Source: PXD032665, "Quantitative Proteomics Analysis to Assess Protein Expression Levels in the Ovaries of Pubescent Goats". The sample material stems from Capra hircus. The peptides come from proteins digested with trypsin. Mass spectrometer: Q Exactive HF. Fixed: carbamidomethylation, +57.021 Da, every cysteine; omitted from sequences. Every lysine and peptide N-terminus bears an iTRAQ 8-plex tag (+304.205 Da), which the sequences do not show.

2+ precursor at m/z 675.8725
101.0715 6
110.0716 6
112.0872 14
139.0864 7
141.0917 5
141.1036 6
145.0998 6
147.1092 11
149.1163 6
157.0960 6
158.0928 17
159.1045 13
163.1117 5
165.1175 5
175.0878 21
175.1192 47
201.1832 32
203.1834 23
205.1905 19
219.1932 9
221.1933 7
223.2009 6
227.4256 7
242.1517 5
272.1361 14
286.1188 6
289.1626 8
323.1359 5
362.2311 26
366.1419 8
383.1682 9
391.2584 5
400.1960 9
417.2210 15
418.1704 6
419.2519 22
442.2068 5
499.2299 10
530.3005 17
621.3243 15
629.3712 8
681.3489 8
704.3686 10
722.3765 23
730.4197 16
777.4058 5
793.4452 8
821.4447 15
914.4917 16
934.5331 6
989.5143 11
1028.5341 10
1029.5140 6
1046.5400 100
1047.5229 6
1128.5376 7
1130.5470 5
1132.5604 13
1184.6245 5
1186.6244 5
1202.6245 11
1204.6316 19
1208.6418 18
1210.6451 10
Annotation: y1 175.1192, y2 289.1626, y3 417.2210, y4 530.3005, y5 629.3712, y6 730.4197, y8 989.5143, b1 362.2311, b2 419.2519, b3 621.3243, b4 722.3765, b5 821.4447, b6 934.5331, y1-17 158.0928, y2-17 272.1361, y3-17 400.1960, y7-18 914.4917, b4-18 704.3686, a2 391.2584, a5 793.4452, Imm-Q 101.0715, Imm-R-17 112.0872
Interpretation: GGW[Oxidation]TVIQNR
Reliability: 0.90
PTMs: oxidation on W3
Precursor mass error: -4.0 ppm
Cleavages seen: 8 of 8
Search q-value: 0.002
Protein: Fibrinogen beta chain (FGB, A0A452ENA3)
Residues: 280-288
Precursor neutral mass: 1349.730 Da